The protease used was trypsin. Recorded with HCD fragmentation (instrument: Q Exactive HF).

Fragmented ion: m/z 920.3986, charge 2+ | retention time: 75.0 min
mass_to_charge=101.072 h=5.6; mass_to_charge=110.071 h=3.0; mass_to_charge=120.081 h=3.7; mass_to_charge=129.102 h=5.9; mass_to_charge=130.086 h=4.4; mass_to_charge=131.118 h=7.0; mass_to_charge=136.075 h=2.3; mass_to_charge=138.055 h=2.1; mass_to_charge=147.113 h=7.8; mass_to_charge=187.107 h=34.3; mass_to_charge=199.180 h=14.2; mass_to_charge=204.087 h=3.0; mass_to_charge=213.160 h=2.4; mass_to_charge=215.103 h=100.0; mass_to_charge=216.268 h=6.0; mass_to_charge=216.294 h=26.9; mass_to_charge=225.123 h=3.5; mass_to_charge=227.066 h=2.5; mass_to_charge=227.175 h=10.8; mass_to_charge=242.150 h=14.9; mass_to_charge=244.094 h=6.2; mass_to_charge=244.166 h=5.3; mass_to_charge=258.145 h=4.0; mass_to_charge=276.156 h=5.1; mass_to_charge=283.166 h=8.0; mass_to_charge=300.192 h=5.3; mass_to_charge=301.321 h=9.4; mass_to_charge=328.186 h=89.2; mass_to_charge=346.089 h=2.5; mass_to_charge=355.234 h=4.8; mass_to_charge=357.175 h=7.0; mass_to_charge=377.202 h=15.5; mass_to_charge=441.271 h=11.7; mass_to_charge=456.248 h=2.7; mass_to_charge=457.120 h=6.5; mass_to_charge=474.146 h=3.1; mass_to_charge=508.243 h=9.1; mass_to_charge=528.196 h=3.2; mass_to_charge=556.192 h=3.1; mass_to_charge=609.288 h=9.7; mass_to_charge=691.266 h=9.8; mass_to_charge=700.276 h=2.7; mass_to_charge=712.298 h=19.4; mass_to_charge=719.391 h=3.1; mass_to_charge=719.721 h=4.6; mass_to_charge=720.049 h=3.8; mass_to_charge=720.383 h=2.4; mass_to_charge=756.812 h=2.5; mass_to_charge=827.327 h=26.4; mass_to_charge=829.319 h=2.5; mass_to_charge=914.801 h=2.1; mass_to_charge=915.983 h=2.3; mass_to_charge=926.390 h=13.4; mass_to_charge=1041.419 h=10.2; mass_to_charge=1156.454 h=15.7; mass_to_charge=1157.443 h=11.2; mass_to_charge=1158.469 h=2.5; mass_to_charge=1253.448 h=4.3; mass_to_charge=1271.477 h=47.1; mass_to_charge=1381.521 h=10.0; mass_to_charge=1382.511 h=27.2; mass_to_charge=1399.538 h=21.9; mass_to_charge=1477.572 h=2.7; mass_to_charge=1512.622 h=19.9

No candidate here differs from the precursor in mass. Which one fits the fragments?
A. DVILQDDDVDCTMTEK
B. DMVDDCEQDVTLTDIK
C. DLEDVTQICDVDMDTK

(A)

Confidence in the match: confident, 99%
Annotated peaks: 101.072 immonium Q; 129.102 y1-18; 130.086 y1-17; 147.113 y1; 187.107 a2; 199.180 internal-IL-28; 213.160 internal-VI; 215.103 b2; 227.175 internal-IL; 242.150 internal-LQ; 244.094 internal-QD; 258.145 y2-18; 276.156 y2; 300.192 a3; 328.186 b3; 346.089 internal-DDD; 355.234 internal-ILQ; 357.175 internal-LQD; 377.202 y3; 441.271 b4; 474.146 internal-QDDD; 508.243 y4; 609.288 y5; 691.266 y12-18^2; 700.276 y12^2; 712.298 y6; 756.812 y13^2; 827.327 y7; 926.390 y8; 1041.419 y9; 1156.454 y10; 1253.448 y11-18; 1271.477 y11; 1381.521 y12-18; 1382.511 y12-17; 1399.538 y12; 1512.622 y13